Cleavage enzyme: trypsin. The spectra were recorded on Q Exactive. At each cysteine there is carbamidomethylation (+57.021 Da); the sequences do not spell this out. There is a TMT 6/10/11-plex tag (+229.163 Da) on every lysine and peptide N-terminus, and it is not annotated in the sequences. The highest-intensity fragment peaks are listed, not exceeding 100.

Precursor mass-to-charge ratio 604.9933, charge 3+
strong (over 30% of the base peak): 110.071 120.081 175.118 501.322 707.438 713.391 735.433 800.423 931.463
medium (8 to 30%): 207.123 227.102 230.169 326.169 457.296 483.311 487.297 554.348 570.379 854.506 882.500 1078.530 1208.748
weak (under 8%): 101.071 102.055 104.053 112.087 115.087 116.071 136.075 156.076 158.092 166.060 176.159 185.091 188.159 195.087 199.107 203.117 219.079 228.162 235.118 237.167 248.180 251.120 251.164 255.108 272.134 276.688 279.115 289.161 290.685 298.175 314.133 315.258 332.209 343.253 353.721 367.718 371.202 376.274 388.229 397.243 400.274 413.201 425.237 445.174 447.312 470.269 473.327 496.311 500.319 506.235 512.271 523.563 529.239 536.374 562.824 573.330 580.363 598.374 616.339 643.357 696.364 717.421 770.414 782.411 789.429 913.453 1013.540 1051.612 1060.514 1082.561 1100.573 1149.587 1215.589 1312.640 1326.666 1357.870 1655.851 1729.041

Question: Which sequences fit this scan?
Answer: LGTPHFMSPEVVNR
P(correct): 99%

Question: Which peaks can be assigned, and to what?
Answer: 175.118 (y1), 289.161 (y2), 388.229 (y3), 487.297 (y4), 616.339 (y5), 713.391 (y6), 800.423 (y7), 931.463 (y8), 1078.530 (y9), 1215.589 (y10), 1312.640 (y11), 343.253 (b1), 400.274 (b2), 501.322 (b3), 598.374 (b4), 735.433 (b5), 882.500 (b6), 1013.540 (b7), 1100.573 (b8), 1326.666 (b10), 158.092 (y1-NH3), 272.134 (y2-NH3), 371.202 (y3-NH3), 470.269 (y4-NH3), 696.364 (y6-NH3), 782.411 (y7-H2O), 913.453 (y8-H2O), 1060.514 (y9-H2O), 483.311 (b3-H2O), 580.363 (b4-H2O), 717.421 (b5-H2O), 1082.561 (b8-H2O), 315.258 (a1), 473.327 (a3), 570.379 (a4), 707.438 (a5), 854.506 (a6), 185.091 (internal SP), 199.107 (internal TP), 207.123 (internal PH-CO), 219.079 (internal MS), 227.102 (internal PE), 235.118 (internal PH), 251.120 (internal FM-CO), 279.115 (internal FM), 314.133 (internal SPE), 326.169 (internal PEV), 413.201 (internal SPEV), 425.237 (internal PEVV), 445.174 (internal MSPE), 102.055 (immonium E), 104.053 (immonium M), 110.071 (immonium H), 112.087 (immonium R-NH3), 120.081 (immonium F), 230.169 (tag ion)

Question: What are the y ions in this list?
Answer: y1, y2, y3, y4, y5, y6, y7, y8, y9, y10 and y11.